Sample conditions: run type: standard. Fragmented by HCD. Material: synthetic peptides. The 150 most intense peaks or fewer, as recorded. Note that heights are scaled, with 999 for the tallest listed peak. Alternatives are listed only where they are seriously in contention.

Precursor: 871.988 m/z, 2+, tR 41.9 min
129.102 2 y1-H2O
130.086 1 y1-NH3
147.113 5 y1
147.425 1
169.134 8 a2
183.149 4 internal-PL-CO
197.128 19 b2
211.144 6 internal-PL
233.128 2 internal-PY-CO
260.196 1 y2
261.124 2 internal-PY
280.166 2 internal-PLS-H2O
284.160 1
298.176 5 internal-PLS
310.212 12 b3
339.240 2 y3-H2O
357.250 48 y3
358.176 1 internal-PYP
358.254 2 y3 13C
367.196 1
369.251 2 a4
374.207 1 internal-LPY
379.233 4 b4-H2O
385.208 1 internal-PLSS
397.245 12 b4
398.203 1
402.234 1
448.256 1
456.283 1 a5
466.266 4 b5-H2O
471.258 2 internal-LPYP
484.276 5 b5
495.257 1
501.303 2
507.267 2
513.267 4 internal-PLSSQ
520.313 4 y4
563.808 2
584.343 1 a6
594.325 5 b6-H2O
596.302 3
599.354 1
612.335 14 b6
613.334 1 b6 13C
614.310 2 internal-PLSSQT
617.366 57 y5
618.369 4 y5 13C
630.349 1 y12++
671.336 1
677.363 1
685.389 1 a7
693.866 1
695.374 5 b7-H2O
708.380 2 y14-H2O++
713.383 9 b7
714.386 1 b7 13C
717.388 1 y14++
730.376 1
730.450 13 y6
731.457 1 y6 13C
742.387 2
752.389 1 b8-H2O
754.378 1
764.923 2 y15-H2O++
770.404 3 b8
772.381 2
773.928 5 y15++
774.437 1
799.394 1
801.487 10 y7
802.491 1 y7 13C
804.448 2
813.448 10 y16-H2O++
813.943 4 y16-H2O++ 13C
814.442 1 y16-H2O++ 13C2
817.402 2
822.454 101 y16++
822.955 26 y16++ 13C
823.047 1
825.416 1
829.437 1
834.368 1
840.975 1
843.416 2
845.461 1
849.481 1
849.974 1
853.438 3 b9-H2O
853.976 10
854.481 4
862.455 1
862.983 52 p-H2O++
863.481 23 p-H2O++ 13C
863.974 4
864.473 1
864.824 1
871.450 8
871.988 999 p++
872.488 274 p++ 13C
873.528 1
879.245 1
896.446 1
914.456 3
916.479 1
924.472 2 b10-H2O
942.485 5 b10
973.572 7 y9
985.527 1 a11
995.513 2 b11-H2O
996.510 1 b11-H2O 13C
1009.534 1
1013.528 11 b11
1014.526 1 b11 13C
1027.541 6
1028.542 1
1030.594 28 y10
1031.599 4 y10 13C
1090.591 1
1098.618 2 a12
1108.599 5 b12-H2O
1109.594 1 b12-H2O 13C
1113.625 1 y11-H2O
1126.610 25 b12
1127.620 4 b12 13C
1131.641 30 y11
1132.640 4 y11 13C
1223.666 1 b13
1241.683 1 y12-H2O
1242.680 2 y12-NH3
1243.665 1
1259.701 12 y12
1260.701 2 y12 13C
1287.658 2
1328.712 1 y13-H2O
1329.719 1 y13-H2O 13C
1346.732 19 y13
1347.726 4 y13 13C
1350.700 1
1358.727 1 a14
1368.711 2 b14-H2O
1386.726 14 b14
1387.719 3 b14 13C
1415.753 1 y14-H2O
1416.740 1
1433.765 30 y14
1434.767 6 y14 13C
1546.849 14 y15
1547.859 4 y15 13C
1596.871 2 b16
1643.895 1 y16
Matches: {"VPLSSQTGTAALPYPLK": "99%"}
Modified residues: none
Matched intensity: 96%
Measured neutral mass: 1741.961 Da